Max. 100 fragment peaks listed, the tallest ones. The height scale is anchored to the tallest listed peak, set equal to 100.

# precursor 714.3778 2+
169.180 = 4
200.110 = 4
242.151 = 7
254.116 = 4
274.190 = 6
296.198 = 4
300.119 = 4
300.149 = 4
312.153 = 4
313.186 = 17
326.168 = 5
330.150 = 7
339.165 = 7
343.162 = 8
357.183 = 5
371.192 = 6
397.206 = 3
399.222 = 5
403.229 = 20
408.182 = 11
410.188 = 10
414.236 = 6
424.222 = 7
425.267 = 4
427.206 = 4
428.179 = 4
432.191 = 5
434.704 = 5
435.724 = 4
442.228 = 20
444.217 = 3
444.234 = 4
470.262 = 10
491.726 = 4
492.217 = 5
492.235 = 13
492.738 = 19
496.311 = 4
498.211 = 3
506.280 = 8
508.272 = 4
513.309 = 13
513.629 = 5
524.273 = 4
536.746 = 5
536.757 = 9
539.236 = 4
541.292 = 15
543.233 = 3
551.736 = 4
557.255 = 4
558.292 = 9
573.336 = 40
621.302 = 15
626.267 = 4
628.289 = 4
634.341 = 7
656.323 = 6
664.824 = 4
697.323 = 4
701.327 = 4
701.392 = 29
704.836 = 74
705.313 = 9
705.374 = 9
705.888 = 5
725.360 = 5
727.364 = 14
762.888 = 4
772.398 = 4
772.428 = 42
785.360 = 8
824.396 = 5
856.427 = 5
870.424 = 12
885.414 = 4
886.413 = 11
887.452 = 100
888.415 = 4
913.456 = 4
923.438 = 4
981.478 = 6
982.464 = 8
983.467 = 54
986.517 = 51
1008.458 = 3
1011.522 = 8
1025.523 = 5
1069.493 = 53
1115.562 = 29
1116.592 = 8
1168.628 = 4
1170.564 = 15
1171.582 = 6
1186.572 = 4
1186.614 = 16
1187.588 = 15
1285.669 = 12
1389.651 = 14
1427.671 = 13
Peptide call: AAVAEVDAQGLEVR
Conf.: very strong
Modifications: none
Chemical formula: C60H102N18O22
Calculated mass: 1426.7416 Da
Share of listed intensity explained: 45%
Bonds covered: 10 of 13
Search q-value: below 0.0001
Organism: Caulobacter vibrioides
Measured neutral mass: 1426.741 Da
Peaks accounted for: 242.151 = b3, 274.190 = y2, 313.186 = b4, 371.192 = AVAE internal, 399.222 = VAEV internal, 403.229 = y3, 414.236 = a5, 424.222 = b5-H2O, 435.724 = y8-NH3++, 442.228 = b5, 444.234 = y8++, 541.292 = b6, 558.292 = y10++, 573.336 = y5, 634.341 = y12-H2O++, 656.323 = b7, 701.392 = y6, 705.374 = parent-H2O++, 727.364 = b8, 772.428 = y7, 870.424 = y8-NH3, 887.452 = y8, 986.517 = y9, 1025.523 = b11, 1115.562 = y10, 1186.614 = y11, 1285.669 = y12
Apparently also in the isolation window: QEVSPTYDSLMR (2+), giving 621.302 = y5, 885.414 = y7, 982.464 = y8, 1069.493 = y9

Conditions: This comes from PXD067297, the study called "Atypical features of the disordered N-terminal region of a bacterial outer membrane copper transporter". Sample origin: Caulobacter vibrioides NA1000. Sample details: strain: NA1000; medium: PYE. The peptides come from proteins digested with trypsin. Analysis was carried out on timsTOF Pro.